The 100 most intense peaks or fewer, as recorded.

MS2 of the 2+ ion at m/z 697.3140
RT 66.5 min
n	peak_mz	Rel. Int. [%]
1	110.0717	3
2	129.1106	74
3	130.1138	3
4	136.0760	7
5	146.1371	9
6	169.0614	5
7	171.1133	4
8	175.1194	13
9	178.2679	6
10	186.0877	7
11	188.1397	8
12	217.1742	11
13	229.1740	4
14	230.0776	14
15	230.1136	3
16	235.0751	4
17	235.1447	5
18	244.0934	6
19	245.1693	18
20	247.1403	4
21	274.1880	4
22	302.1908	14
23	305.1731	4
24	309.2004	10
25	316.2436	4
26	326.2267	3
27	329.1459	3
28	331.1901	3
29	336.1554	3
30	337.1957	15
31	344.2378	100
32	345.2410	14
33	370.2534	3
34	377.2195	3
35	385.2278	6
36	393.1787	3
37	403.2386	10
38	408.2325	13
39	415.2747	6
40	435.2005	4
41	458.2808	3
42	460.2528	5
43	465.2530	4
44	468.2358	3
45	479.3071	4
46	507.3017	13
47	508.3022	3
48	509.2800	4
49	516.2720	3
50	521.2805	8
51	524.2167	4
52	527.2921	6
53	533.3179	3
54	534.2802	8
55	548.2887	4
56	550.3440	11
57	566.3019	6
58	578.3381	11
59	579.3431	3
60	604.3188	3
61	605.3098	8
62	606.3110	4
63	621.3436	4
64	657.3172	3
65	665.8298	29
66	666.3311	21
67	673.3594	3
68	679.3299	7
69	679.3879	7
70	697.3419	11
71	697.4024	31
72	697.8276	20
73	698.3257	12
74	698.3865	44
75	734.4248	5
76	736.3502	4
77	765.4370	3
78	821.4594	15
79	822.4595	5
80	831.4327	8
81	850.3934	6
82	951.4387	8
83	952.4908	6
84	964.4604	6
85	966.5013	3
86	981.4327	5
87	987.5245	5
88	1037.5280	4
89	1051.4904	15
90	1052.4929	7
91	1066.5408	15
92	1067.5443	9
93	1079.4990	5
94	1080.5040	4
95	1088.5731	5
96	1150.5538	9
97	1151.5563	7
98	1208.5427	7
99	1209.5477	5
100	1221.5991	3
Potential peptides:
#1 GQEQTNMGLMER	90%
Calculated monoisotopic mass: 1392.6126 Da | Precursor mass error: +0.6 ppm | Matched intensity: 9% | Backbone bonds with an ion: 9 of 11 | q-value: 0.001
Annotation: 175.1194 y1 | 435.2005 y3 | 548.2887 y4 | 605.3098 y5 | 736.3502 y6 | 850.3934 y7 | 951.4387 y8 | 1079.4990 y9 | 1208.5427 y10 | 186.0877 b2 | 169.0614 b2-NH3 | 606.3110 y5 iso1 | 1080.5040 y9 iso1 | 1209.5477 y10 iso1
Probable co-eluting peptide: M[+15.9949]SATGVSAADVVNR (2+), giving 235.0751 b2 | 673.3594 y6 | 831.4327 y8 | 987.5245 y10 | 1088.5731 y11

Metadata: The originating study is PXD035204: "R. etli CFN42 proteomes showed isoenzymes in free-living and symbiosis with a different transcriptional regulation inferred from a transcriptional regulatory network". Organism of origin: Rhizobium etli CFN 42. Experimental condition: strain: CFN42; material: free-living cells; setting: free-living culture; time: 6 h growth; medium: minimal medium with ammonium chloride and succinate. The protease used was trypsin. Data were collected with HCD fragmentation on LTQ.